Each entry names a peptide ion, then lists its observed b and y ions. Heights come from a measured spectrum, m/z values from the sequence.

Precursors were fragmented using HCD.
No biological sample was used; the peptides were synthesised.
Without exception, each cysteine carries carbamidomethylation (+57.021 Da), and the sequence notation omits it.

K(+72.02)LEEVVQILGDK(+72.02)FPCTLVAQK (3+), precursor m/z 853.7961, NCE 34
147.11  10.1 <y1>
275.17  5.1 <y2>
314.21  16.1 <b2>
346.21  30.4 <y3>
385.72  5.9 <b6++>
443.25  15.6 <b3>
445.28  15.5 <y4>
449.75  4.7 <b7++>
558.36  6.5 <y5>
572.29  21.0 <b4>
659.41  9.6 <y6>
671.36  36.2 <b5>
770.43  17.6 <b6>
898.49  30.4 <b7>
945.01  100.0 <y16++>
1011.57  21.5 <b8>
1124.66  8.5 <b9>
1181.68  1.3 <b10>
1296.70  2.7 <b11>
1435.72  3.8 <y12>
1496.82  1.5 <b12>
1548.81  1.0 <y13>

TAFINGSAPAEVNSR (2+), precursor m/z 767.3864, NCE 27
173.09  10.0 <b2>
175.12  2.0 <y1>
320.16  59.0 <b3>
376.19  8.0 <y3>
433.24  10.0 <b4>
475.26  8.0 <y4>
547.29  5.0 <b5>
551.27  4.0 <y11++>
604.31  8.0 <b6>
607.81  3.0 <y12++>
675.34  3.0 <y6>
681.34  8.0 <y13++>
691.34  1.0 <b7>
762.38  4.0 <b8>
772.39  100.0 <y7>
843.43  29.0 <y8>
930.47  19.0 <b10>
987.49  46.0 <y10>
1101.53  80.0 <y11>
1214.61  16.0 <y12>
1361.68  2.0 <y13>

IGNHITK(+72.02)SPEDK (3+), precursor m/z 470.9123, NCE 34
147.11  36.1 <y1>
171.11  8.3 <b2>
244.62  9.7 <y4++>
262.14  57.1 <y2>
391.18  8.5 <y3>
422.21  38.5 <b4>
488.24  100.0 <y4>
535.30  22.4 <b5>
563.79  29.8 <y9++>
575.27  66.5 <y5>
649.32  24.5 <y11++>
775.38  14.2 <y6>
876.43  66.8 <y7>
989.51  41.1 <y8>

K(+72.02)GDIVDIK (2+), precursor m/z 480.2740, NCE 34
147.11  66.7 <y1>
258.14  25.7 <b2>
260.20  98.4 <y2>
373.17  100.0 <b3>
375.22  28.4 <y3>
474.29  16.7 <y4>
486.26  21.7 <b4>
585.32  8.3 <b5>
587.38  13.8 <y5>
700.35  12.2 <b6>
702.40  17.7 <y6>
759.42  56.3 <y7>
813.44  0.8 <b7>

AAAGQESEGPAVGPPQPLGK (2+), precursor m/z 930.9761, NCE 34
143.08  13.9 <b2>
147.11  7.9 <y1>
204.13  28.3 <y2>
214.12  7.3 <b3>
271.14  6.4 <b4>
317.22  6.3 <y3>
399.20  9.7 <b5>
414.27  97.8 <y4>
528.24  9.8 <b6>
542.33  3.4 <y5>
639.38  18.2 <y6>
736.44  69.9 <y7>
793.46  100.0 <y8>
801.34  4.1 <b9>
892.53  18.8 <y9>
969.43  3.9 <b11>
1060.61  28.1 <y11>
1117.64  44.4 <y12>
1125.52  4.0 <b13>
1246.68  11.6 <y13>
1333.71  19.7 <y14>
1462.75  8.0 <y15>

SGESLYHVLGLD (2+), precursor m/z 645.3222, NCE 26
134.04  22.0 <y1>
145.06  23.0 <b2>
247.13  29.0 <y2>
274.10  32.0 <b3>
304.15  26.0 <y3>
361.14  13.0 <b4>
417.23  12.0 <y4>
474.22  9.0 <b5>
508.77  9.0 <y9++>
522.26  24.0 <b10++>
578.80  19.0 <b11++>
653.36  18.0 <y6>
774.34  8.0 <b7>
816.43  43.0 <y7>
873.41  34.0 <b8>
929.51  15.0 <y8>
986.49  67.0 <b9>
1016.54  35.0 <y9>
1043.52  100.0 <b10>
1156.60  13.0 <b11>

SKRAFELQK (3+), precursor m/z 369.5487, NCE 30
147.11  60.0 <y1>
186.62  7.8 <b3++>
194.63  4.4 <y3++>
216.13  4.4 <b2>
259.15  5.6 <y4++>
275.17  21.1 <y2>
295.67  18.9 <b5++>
360.20  48.9 <b6++>
372.24  17.8 <b3>
388.26  34.4 <y3>
416.74  65.6 <b7++>
443.27  16.7 <b4>
446.26  58.9 <y7++>
480.77  14.4 <b8++>
510.30  37.8 <y8++>
517.30  25.6 <y4>
590.34  21.1 <b5>
664.37  5.6 <y5>
719.38  100.0 <b6>
832.47  36.7 <b7>

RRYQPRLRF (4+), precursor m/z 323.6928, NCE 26
302.67  3.7 <b4++>
324.19  100.0 <b7+++>
344.72  7.4 <y5++>
435.27  3.7 <y3>

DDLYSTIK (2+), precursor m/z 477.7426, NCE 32
147.11  19.0 <y1>
231.06  37.0 <b2>
260.20  19.0 <y2>
344.15  9.0 <b3>
361.24  16.0 <y3>
362.72  2.0 <y6++>
420.23  2.0 <y7++>
448.28  55.0 <y4>
611.34  100.0 <y5>
724.42  45.0 <y6>
839.45  4.0 <y7>

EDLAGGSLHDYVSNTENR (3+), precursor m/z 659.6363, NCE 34
175.12  100.0 <y1>
245.08  50.9 <b2>
289.16  24.5 <y2>
358.16  19.1 <b3>
519.25  13.3 <y4>
617.78  51.9 <y10++>
633.30  41.8 <y5>
720.33  70.2 <y6>
746.34  10.7 <y13++>
774.86  71.0 <y14++>
810.37  54.8 <y15++>
819.40  26.3 <y7>
866.92  21.2 <y16++>
982.46  48.6 <y8>
1097.49  73.3 <y9>
1234.54  34.6 <y10>